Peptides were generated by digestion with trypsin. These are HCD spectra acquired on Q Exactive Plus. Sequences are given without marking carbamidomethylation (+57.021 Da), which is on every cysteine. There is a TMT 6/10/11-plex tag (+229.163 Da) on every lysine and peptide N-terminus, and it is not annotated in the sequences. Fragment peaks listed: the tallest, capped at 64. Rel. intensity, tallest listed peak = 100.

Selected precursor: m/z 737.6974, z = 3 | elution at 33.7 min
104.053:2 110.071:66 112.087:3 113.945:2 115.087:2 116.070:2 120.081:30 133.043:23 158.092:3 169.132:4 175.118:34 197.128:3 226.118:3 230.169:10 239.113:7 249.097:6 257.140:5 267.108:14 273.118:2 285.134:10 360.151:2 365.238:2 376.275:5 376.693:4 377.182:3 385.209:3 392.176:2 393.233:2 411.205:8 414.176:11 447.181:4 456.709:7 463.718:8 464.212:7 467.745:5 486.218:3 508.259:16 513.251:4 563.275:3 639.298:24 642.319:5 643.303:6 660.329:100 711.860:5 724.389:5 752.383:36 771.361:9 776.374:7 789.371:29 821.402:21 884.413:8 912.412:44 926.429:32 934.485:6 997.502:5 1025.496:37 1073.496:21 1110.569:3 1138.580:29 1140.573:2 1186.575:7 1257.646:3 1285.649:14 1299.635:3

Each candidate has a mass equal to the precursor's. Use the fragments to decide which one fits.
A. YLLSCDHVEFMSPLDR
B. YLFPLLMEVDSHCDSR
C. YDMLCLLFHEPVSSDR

YDMLCLLFHEPVSSDR, option C. Matched b and y ions: 2 for A, 3 for B and 19 for C.

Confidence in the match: confident
Ion assignments:
  104.05 immonium M
  110.07 immonium H
  112.09 immonium R-NH3
  120.08 immonium F
  133.04 immonium C(cam)
  158.09 y1-NH3
  169.13 internal-PV-CO
  175.12 y1
  197.13 internal-PV
  230.17 tag ion
  239.11 internal-HE-CO
  249.10 internal-HE-H2O
  257.14 internal-FH-CO
  267.11 internal-HE
  273.12 y2-NH3
  285.13 internal-FH
  360.15 y3-NH3
  365.24 a1
  393.23 b1
  414.18 internal-FHE
  447.18 y4-NH3
  463.72 y8^2
  464.21 y4
  486.22 internal-PVSSD
  508.26 b2
  563.28 y5
  639.30 b3
  642.32 y6-H2O
  643.30 y6-NH3
  660.33 y6
  711.86 b9^2
  724.39 a4
  752.38 b4
  771.36 y7-H2O
  776.37 b10^2
  789.37 y7
  884.41 a5
  912.41 b5
  926.43 y8
  997.50 a6
  1025.50 b6
  1073.50 y9
  1138.58 b7
  1186.58 y10
  1257.65 a8
  1285.65 b8